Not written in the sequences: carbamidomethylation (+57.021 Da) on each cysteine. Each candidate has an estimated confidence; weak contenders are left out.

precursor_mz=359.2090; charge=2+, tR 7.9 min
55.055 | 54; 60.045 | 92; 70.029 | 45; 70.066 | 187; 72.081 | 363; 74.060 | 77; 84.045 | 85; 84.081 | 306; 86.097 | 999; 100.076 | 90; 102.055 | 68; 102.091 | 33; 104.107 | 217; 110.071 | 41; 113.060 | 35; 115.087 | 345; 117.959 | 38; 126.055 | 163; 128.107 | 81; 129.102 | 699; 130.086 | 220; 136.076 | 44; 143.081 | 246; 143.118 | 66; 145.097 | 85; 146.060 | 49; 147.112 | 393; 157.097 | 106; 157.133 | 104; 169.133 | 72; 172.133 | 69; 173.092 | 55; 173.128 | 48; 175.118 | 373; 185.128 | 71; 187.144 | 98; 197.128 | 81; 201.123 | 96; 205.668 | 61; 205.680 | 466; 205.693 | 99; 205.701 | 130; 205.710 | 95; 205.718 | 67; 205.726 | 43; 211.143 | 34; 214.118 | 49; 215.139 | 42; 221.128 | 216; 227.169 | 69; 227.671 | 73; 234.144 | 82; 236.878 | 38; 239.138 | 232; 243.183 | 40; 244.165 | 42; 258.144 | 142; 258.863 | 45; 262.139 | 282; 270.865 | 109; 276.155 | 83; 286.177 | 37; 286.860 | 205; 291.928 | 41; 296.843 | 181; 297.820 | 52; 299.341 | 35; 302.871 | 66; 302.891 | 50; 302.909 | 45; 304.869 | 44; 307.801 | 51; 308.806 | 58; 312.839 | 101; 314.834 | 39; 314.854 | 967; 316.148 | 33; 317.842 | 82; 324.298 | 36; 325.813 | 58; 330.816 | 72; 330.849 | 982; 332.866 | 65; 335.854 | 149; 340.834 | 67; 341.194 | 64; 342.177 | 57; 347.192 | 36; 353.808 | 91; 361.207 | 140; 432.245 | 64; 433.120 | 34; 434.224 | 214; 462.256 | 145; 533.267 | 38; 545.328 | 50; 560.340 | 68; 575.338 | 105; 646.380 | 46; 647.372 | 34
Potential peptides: {"ATLAVDK": "firm, 99%"}
Mods: none
Formula: C31H56N8O11
Theoretical neutral mass: 716.4069 Da
Precursor mass error: -4.7 ppm
Matched intensity: 28%
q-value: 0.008
Protein's organism: Mus musculus
Neutral mass: 716.403 Da
Order not shown by the fragments: none
Peak annotations: 72.081 [imm V], 74.060 [imm T], 84.081 [imm K-NH3], 86.097 [imm L/I], 129.102 [y1-H2O], 130.086 [y1-NH3], 145.097 [a2], 147.112 [y1], 173.092 [b2], 262.139 [y2], 286.177 [b3], 361.207 [y3], 432.245 [y4], 545.328 [y5], 646.380 [y6]

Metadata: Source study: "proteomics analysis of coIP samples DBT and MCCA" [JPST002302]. Derived from Mus musculus. Experimental condition: treatment: IgG control pull-down. Proteins were cut into peptides with trypsin. Data were collected with HCD fragmentation on Q Exactive.